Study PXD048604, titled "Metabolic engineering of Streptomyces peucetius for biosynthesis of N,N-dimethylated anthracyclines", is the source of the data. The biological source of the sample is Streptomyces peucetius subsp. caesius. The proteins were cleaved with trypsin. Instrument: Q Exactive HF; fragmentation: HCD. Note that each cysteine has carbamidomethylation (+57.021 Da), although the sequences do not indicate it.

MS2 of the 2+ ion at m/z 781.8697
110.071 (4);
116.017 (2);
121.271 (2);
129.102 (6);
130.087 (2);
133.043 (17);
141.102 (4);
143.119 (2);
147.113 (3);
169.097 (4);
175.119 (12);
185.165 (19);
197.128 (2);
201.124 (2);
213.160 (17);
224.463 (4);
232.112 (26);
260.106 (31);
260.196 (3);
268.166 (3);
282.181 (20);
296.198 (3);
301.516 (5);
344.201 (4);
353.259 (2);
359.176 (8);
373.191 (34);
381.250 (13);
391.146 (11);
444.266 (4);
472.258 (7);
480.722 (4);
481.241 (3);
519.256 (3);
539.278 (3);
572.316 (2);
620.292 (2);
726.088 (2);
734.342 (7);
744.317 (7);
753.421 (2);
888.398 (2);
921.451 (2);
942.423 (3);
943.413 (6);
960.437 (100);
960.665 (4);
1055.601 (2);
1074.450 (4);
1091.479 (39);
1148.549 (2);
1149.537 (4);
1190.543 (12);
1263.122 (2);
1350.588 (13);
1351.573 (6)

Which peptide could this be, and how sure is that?
IVCVMPENTSQER
Probability correct: 0.99
Runners-up: nothing close

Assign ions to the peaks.
mz,ion
133.043,imm C(cam)
175.119,y1
185.165,a2
213.160,b2
232.112,internal-VC-CO
260.106,internal-VC
359.176,internal-VCV
373.191,b3
391.146,internal-CVM
444.266,a4
472.258,b4
480.722,y8++
519.256,y4
734.342,y6
942.423,y8-H2O
943.413,y8-NH3
960.437,y8
1074.450,y9-NH3
1091.479,y9
1190.543,y10
1350.588,y11

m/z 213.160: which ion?
The signal at m/z 213.160 is annotated b2: the first 2 residues (IV), charge 1+.

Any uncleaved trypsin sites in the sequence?
Count: 0.